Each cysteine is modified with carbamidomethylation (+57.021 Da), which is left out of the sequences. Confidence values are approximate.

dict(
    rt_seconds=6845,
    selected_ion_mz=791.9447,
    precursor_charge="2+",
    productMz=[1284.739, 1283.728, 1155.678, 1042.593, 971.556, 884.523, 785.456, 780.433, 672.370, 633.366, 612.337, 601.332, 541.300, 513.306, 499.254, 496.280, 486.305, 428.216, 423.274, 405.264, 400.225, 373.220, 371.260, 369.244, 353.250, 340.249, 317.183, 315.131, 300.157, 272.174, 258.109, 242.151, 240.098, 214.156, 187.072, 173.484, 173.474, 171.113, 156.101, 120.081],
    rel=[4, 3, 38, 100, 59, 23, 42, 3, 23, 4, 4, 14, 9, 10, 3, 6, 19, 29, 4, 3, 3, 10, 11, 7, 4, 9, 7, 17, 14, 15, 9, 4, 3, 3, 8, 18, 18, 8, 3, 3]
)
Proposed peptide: LGEQIASVLADLTPR
Certainty: 0.99
Could also be: none in contention
Modifications: none
Precursor error: +1.4 ppm
Matched intensity: 83%
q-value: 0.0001
Taxon: Nitratidesulfovibrio vulgaris
Precursor neutral mass: 1581.875 Da
Annotated peaks:
171.113	b2
187.072	internal GE
214.156	internal QI-CO
240.098	internal EQ-H2O
242.151	internal QI
258.109	internal EQ
272.174	y2
300.157	b3
315.131	internal GEQ
373.220	y3
428.216	b4
486.305	y4
513.306	a5
541.300	b5
601.332	y5
612.337	b6
633.366	y12-H2O++
672.370	y6
780.433	b8-H2O
785.456	y7
884.523	y8
971.556	y9
1042.593	y10
1155.678	y11
1283.728	y12
1284.739	y12 iso1

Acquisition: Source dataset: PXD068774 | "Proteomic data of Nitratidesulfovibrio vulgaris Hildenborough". This one is from Nitratidesulfovibrio vulgaris str. Hildenborough. Cell pellets freeze-thaw lysed, deoxycholate, DTT/IAA, in-solution trypsin digestion, BSA spike, C18 ziptip desalting; nanoLC C18 120-min gradient, Orbitrap Fusion positive mode, CID MS2 in ion trap, label-free. Sample details: strain: Hildenborough DSM 644; material: whole cell pellet; treatment: no sulfamethoxazole; dose: 0 µM; medium: hydrogen, acetate, sulfate; time: day 31, late stationary phase; extract: tryptic digest of crude extract. Digestion protease: trypsin. Measured on Orbitrap Fusion (HCD).